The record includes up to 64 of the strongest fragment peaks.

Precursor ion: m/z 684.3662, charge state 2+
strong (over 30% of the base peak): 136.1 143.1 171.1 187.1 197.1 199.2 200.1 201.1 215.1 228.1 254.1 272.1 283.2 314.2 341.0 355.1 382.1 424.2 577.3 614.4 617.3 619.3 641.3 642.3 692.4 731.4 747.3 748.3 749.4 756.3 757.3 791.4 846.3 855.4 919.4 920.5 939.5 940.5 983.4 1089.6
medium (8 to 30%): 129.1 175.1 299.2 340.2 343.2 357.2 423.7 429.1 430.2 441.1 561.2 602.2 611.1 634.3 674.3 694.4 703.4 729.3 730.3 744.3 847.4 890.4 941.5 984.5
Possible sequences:
#1 LTGLGAVDSFM(ox)LK [very high, 99%]
Modified residues: oxidation on M11
Formula: C61H102N14O19S
Calculated mass: 1366.7166 Da
Precursor error: +0.9 ppm
Matched intensity: 27%
Cleavages seen: 6 of 12
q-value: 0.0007
Protein match: Nitrogenase iron-molybdenum cofactor biosynthesis protein NifE (nifEN, Q9KJL7)
Protein positions: 745-757
Protein's organism: Trichodesmium erythraeum
Observed mass: 1366.718 Da
Order taken from the database: L1-T2, G5-A6, S9-K13
Ions assigned: {"129.1": "y(1)-H2O", "187.1": "a(2)", "197.1": "b(2)-H2O", "215.1": "b(2)", "254.1": "b(3)-H2O", "272.1": "b(3)", "357.2": "a(4)", "424.2": "b(5)-H2O", "577.3": "y(11)²⁺", "641.3": "y(5)", "756.3": "y(6)", "757.3": "y(6) isotope", "855.4": "y(7)", "983.4": "y(9)", "984.5": "y(9) isotope"}

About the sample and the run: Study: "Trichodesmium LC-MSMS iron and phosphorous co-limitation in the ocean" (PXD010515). Sample origin: Trichodesmium erythraeum IMS101. Conditions of this sample: strain: IMS101. Proteolytic enzyme: trypsin. Mass spectrometer used: Orbitrap Fusion. Low-resolution MS/MS; allow 0.5 m/z on fragment masses.